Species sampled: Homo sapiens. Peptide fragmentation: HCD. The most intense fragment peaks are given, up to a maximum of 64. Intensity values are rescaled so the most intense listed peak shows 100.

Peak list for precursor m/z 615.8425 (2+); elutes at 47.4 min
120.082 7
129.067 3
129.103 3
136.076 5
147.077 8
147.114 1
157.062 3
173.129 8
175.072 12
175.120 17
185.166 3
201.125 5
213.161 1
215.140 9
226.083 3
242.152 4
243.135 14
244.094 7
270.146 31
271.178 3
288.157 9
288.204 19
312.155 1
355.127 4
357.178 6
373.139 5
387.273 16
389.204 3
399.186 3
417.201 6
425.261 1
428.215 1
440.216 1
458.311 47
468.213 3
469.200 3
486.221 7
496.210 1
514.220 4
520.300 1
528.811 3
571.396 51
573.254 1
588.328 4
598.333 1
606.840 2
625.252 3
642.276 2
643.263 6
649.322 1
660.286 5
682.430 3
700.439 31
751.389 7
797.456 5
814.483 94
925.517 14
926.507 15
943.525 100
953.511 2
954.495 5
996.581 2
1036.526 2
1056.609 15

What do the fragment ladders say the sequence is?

Converting the precursor at m/z 615.8425 (2+) to neutral mass gives 1229.670 Da.

y series, C-terminal residue first, counted from water plus a proton (19.018):
y1 175.120: +156.102 = R
y2 288.204: +113.084 = L/I
y3 387.273: +99.069 = V
y4 458.311: +71.038 = A
y5 571.396: +113.085 = L/I
y6 700.439: +129.043 = E
y7 814.483: +114.044 = N
y8 943.525: +129.042 = E
y9 1056.609: +113.084 = L/I
Last y ion to MH+: 174.07 = a mass that would fit S + S

b series from the N-terminal end, starting value H+ (1.007):
b2 175.072: +174.065 = a mass that would fit S + S
b3 288.157: +113.085 = L/I
b4 417.201: +129.044 = E
b6 660.286: +243.085 = possibly D + Q, or E + N, or G + W

Result: <gap 174.065>LENELAVLR, incomplete where a mass is shown. Mass does not tell L from I, so L stands for either.

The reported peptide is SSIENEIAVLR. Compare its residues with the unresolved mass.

- SS: calculated 174.064, observed 174.065
Peptide mass: 1229.662 Da (calculated).

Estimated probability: 0.99
Ion assignments: 943.525 is y8 | 814.483 is y7 | 571.396 is y5 | 458.311 is y4 | 270.146 is b3-H2O | 700.439 is y6 | 288.204 is y2 | 175.120 is y1 | 387.273 is y3 | 1056.609 is y9 | 926.507 is y8-NH3 | 243.135 is IE internal | 925.517 is y8-H2O | 175.072 is b2 | 288.157 is b3 | 215.140 is IE-CO internal | 147.077 is a2 | 173.129 is SI-CO internal | 486.221 is IENE internal | 244.094 is EN internal | 417.201 is b4 | 357.178 is IEN internal | 643.263 is b6-NH3 | 660.286 is b6 | 797.456 is y7-NH3 | 373.139 is ENE internal | 201.125 is SI internal | 514.220 is b5-NH3 | 355.127 is ENE-H2O internal | 271.178 is y2-NH3 | 157.062 is b2-H2O | 226.083 is EN-H2O internal | 682.430 is y6-H2O | 185.166 is VL-CO internal | 399.186 is b4-H2O | 389.204 is a4 | 528.811 is y9++ | 642.276 is b6-H2O | 606.840 is prec-H2O++ | 213.161 is VL internal | 428.215 is NEIA internal | 520.300 is y9-NH3++